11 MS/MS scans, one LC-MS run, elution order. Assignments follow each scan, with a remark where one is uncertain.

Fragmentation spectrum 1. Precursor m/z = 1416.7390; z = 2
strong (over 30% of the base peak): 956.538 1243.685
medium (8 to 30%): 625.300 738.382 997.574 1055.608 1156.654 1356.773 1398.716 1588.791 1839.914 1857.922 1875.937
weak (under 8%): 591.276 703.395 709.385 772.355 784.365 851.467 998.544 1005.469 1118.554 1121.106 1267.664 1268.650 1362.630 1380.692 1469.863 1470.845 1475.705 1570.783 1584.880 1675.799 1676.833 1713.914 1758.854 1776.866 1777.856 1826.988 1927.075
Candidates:
1. SGGEFIPSMVLEDLISTVPGVGEVAVTK via the M+1 peak, probability 90%
Ion assignments: {"591.276": "b6", "703.395": "y7", "956.538": "y10", "1005.469": "b10", "1055.608": "y11", "1118.554": "b11", "1121.106": "y22(2+)", "1156.654": "y12", "1243.685": "y13", "1356.773": "y14", "1362.630": "b13", "1469.863": "y15", "1475.705": "b14", "1570.783": "b15-H2O", "1584.880": "y16", "1588.791": "b15", "1713.914": "y17", "1758.854": "b17-H2O", "1776.866": "b17", "1777.856": "b17 isotope", "1857.922": "b18-H2O", "1875.937": "b18"}

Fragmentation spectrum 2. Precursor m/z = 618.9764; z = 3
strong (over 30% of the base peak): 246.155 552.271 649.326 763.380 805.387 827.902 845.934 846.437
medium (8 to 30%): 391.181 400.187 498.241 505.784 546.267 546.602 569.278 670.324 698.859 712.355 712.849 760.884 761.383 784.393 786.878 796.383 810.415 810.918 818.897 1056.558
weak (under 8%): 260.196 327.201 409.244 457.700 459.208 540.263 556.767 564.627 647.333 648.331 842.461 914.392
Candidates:
1. SIEQ[+0.9840]VGKVVDQ[+0.9840]TAHDAR, probability 99%
Error: -2.5 ppm
Ion assignments: {"246.155": "y2", "391.181": "y7-H2O(2+)", "400.187": "y7(2+)", "457.700": "y8(2+)", "459.208": "b4", "498.241": "y4", "540.263": "b5-H2O", "552.271": "y15(3+)", "556.767": "y10(2+)", "569.278": "y5", "649.326": "y12(2+)", "670.324": "y6", "698.859": "y13(2+)", "763.380": "y14(2+)", "796.383": "b15-H2O(2+)", "805.387": "b15(2+)", "818.897": "y15-H2O(2+)", "827.902": "y15(2+)", "842.461": "b8", "914.392": "y8", "1056.558": "b10"}

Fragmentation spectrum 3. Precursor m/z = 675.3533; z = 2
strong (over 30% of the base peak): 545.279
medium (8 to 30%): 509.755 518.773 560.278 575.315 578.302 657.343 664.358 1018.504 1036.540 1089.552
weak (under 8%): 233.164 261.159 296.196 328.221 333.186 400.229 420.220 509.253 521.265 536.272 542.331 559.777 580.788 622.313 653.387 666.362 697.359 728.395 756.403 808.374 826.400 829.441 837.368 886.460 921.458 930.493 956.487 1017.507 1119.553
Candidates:
1. IFPAIN[+0.9840]ATTSGTR, probability 95%
Error: -4.9 ppm
Ion assignments: {"233.164": "a2", "261.159": "b2", "333.186": "y3", "420.220": "y4", "521.265": "y5", "536.272": "y11-H2O(2+)", "542.331": "b5", "545.279": "y11(2+)", "622.313": "y6", "728.395": "b7", "808.374": "y8", "829.441": "b8", "921.458": "y9", "930.493": "b9", "1089.552": "y11"}

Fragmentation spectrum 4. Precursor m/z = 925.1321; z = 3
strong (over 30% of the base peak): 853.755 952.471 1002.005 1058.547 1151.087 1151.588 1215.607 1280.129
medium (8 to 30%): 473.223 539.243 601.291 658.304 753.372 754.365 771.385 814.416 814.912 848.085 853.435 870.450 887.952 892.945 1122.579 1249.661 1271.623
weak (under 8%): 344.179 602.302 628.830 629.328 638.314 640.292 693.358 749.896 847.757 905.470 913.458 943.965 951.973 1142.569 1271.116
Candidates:
1. TLEEGQLVEFEIQ[+0.9840]SGAKGPQAANVQ[+0.9840]K, probability 30%
2. TLEEGQLVEFEIQ[+0.9840]SGAKGPQ[+0.9840]AANVQK, probability 30%
3. TLEEGQLVEFEIQ[+0.9840]SGAKGPQAAN[+0.9840]VQK, probability 25%
Ion assignments for the first candidate: {"344.179": "b3", "473.223": "b4", "628.830": "y13(2+)", "629.328": "y13(2+) isotope", "640.292": "b6-H2O", "658.304": "b6", "693.358": "y14(2+)", "749.896": "y15(2+)", "753.372": "b7-H2O", "754.365": "b7-NH3", "771.385": "b7", "814.416": "y16(2+)", "814.912": "y16(2+) isotope", "853.435": "b8-NH3", "853.755": "y24(3+)", "870.450": "b8", "887.952": "y17(2+)", "943.965": "y18-NH3(2+)", "952.471": "y18(2+)", "1002.005": "y19(2+)", "1058.547": "y20(2+)", "1122.579": "y21(2+)", "1142.569": "y22-NH3(2+)", "1151.087": "y22(2+)", "1151.588": "y22(2+) isotope", "1215.607": "y23(2+)", "1271.116": "y24-H2O(2+)", "1271.623": "y24-NH3(2+)", "1280.129": "y24(2+)"}

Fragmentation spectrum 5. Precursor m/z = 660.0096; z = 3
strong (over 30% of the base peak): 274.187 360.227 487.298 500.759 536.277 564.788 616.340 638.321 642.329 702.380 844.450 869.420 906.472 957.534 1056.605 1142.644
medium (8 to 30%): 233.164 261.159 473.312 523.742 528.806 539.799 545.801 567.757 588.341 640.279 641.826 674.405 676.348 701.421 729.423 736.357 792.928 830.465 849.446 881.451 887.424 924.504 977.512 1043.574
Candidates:
1. GVVEAM[+15.9949]AGGVLAGFPIVDMK via the M+1 peak, probability 90%
Ion assignments: {"545.801": "y10(2+)", "702.380": "y6", "849.446": "y7", "869.420": "b10-H2O", "887.424": "b10", "906.472": "y8", "977.512": "y9"}

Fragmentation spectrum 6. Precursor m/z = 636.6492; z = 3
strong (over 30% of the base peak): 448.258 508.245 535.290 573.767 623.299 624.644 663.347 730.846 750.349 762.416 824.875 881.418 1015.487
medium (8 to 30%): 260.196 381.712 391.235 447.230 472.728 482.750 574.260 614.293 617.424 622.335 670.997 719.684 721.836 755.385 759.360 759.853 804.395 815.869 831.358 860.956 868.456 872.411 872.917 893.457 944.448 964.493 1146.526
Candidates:
1. AGTAGMQ[+0.9840]NVLAMVQSGMIK, probability 55%
2. AGTAGMQN[+0.9840]VLAMVQSGMIK, probability 40%
Ion assignments for the first candidate: {"260.196": "y2", "381.712": "y7(2+)", "391.235": "y3", "447.230": "y8(2+)", "448.258": "y4", "482.750": "y9(2+)", "535.290": "y5", "663.347": "y6", "762.416": "y7", "804.395": "y15(2+)", "831.358": "b9", "893.457": "y8", "944.448": "b10", "964.493": "y9", "1015.487": "b11", "1146.526": "b12"}

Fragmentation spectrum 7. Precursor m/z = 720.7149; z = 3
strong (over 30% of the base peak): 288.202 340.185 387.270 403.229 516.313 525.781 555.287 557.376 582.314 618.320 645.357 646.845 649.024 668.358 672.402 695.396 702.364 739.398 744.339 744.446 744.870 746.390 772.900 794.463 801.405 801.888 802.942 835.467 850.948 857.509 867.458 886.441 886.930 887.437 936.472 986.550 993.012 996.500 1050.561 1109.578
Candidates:
1. LSPQELAQEISQYDGLVIR via the M+1 peak, probability 99%
Ion assignments: {"288.202": "y2", "387.270": "y3", "525.781": "y9(2+)", "557.376": "y5", "582.314": "y10(2+)", "646.845": "y11(2+)", "668.358": "b6", "672.402": "y6", "702.364": "y12-NH3(2+)", "739.398": "b7", "746.390": "y13(2+)", "802.942": "y14(2+)", "835.467": "y7", "867.458": "b8", "996.500": "b9", "1050.561": "y9", "1109.578": "b10"}

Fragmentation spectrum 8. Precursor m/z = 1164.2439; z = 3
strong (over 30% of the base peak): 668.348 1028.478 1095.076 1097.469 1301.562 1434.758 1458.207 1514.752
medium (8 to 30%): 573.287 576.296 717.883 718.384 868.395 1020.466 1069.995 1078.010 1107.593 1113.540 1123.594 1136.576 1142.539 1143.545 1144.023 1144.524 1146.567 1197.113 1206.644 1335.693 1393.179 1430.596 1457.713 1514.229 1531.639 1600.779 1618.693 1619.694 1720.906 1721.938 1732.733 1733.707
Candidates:
1. IPLFGHDVEVVEVPILNSTEGFNDYELGDGSK via the M+1 peak, probability 90%
Ion assignments: {"576.296": "y6", "668.348": "b12(2+)", "717.883": "b13(2+)", "718.384": "b13(2+) isotope", "868.395": "y8", "1028.478": "y19(2+)", "1078.010": "y20(2+)", "1095.076": "b20(2+)", "1097.469": "y10", "1107.593": "b10", "1123.594": "b21(2+)", "1142.539": "y21(2+)", "1197.113": "b22(2+)", "1206.644": "b11", "1301.562": "y12", "1335.693": "b12", "1393.179": "b25(2+)", "1430.596": "y13", "1434.758": "b13", "1457.713": "b26(2+)", "1458.207": "b26(2+) isotope", "1514.229": "b27(2+)", "1531.639": "y14", "1618.693": "y15", "1619.694": "y15 isotope", "1732.733": "y16"}

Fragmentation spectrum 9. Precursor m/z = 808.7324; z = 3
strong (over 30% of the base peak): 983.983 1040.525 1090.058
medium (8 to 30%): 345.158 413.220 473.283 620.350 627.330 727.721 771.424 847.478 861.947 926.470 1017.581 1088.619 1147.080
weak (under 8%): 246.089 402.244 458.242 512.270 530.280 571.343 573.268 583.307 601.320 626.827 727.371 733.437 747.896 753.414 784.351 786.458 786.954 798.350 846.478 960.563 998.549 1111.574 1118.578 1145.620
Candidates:
1. MNVLDQ[+0.9840]VEQ[+0.9840]LYFKENPIDVK, probability 75%
2. MNVLDQ[+0.9840]VEQLYFKEN[+0.9840]PIDVK, probability 15%
Ion assignments for the first candidate: {"246.089": "b2", "345.158": "b3", "458.242": "b4", "571.343": "y5", "573.268": "b5", "626.827": "y10(2+)", "627.330": "y10(2+) isotope", "747.896": "y12(2+)", "784.351": "b7-NH3", "861.947": "y14(2+)", "926.470": "y15(2+)", "983.983": "y16(2+)", "1040.525": "y17(2+)", "1090.058": "y18(2+)", "1147.080": "y19(2+)"}

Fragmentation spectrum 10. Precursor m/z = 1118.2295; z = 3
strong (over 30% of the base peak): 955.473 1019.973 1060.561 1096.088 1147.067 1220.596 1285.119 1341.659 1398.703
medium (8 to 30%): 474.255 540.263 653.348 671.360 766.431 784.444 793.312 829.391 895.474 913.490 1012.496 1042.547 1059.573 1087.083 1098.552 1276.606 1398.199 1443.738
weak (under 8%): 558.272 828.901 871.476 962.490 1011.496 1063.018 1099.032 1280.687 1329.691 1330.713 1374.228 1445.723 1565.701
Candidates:
1. SIEDLLLQ[+0.9840]FPATNPRPGAPDLSLLGEGMDER, probability 90%
Error: +0.3 ppm
Ion assignments: {"540.263": "b5-H2O", "558.272": "b5", "653.348": "b6-H2O", "671.360": "b6", "766.431": "b7-H2O", "784.444": "b7", "793.312": "y7", "828.901": "y16(2+)", "895.474": "b8-H2O", "913.490": "b8", "955.473": "y18(2+)", "1012.496": "y19(2+)", "1042.547": "b9-H2O", "1060.561": "b9", "1063.018": "y20(2+)", "1147.067": "y22(2+)", "1220.596": "y23(2+)", "1276.606": "y24-NH3(2+)", "1280.687": "b24(2+)", "1285.119": "y24(2+)", "1329.691": "b12", "1341.659": "y25(2+)", "1398.199": "y26(2+)", "1398.703": "y26(2+) isotope", "1443.738": "b13"}

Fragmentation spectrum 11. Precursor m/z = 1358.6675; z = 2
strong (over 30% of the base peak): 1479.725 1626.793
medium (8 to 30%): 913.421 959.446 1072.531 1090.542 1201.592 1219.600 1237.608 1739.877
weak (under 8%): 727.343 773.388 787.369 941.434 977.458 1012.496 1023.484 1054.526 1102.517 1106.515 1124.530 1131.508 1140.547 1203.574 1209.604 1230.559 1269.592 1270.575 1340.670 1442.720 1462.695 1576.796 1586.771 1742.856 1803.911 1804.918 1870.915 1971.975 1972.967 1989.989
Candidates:
1. ADITISGSTMLFPLEQVWSQAYMK, probability 90%
Error: -3.1 ppm
Ion assignments: {"727.343": "y6", "913.421": "y7", "959.446": "b10-H2O", "977.458": "b10", "1012.496": "y8", "1072.531": "b11-H2O", "1090.542": "b11", "1140.547": "y9", "1219.600": "b12-H2O", "1237.608": "b12", "1269.592": "y10", "1462.695": "y12-NH3", "1479.725": "y12", "1576.796": "b15", "1626.793": "y13", "1739.877": "y14", "1803.911": "b17", "1804.918": "b17 isotope", "1870.915": "y15", "1971.975": "y16", "1972.967": "b18-NH3", "1989.989": "b18"}

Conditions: The enzyme used for digestion was trypsin. Fragment spectra were generated by CID and measured on LTQ Orbitrap Velos.